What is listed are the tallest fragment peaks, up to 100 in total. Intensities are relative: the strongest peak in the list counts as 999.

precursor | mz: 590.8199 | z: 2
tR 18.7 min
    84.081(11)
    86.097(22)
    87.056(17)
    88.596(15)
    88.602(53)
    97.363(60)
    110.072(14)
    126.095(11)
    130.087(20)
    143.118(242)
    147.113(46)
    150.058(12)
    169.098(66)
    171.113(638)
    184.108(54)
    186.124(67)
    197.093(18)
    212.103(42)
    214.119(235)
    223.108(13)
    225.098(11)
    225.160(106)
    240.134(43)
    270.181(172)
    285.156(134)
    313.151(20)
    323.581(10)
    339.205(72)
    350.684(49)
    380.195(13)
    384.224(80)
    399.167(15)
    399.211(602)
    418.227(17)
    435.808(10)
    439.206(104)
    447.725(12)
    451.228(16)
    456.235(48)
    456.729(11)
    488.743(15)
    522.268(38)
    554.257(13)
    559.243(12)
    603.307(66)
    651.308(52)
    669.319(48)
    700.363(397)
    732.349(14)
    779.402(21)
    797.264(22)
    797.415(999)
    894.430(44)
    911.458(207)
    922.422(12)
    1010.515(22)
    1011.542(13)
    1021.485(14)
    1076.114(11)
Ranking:
* VAVNPPGQAAEK [high]
Theoretical neutral mass: 1179.6248 Da
Precursor mass error: +0.4 ppm
Share of listed intensity explained: 82%
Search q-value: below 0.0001
Protein match: DEAD/DEAH box helicase domain protein (Pden_1743, A1B2U6)
Precursor neutral mass: 1179.625 Da
Peak annotations: immonium K-NH3 = 84.081; immonium N = 87.056; y1-NH3 = 130.087; a2 = 143.118; y1 = 147.113; b2 = 171.113; int(NP-CO) = 184.108; int(VN-CO) = 186.124; int(NP) = 212.103; int(VN) = 214.119; b3 = 270.181; int(AVN) = 285.156; y7(2+) = 350.684; int(PPGQ) = 380.195; b4 = 384.224; y8(2+) = 399.211; y4 = 418.227; int(PPGQA) = 451.228; y9(2+) = 456.235; int(PPGQAA) = 522.268; int(PGQAAE) = 554.257; y6 = 603.307; y7 = 700.363; y8-H2O = 779.402; y8 = 797.415; y9-NH3 = 894.430; y9 = 911.458

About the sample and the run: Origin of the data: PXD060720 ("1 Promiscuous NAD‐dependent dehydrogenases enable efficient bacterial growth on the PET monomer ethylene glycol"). The biological material was derived from Paracoccus denitrificans SD1. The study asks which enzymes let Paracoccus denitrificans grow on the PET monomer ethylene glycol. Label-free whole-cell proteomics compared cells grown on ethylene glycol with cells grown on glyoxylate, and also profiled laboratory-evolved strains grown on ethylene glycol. Sample conditions: material: cells. The peptides result from digestion with trypsin. Data were collected with HCD fragmentation on Orbitrap Exploris 480.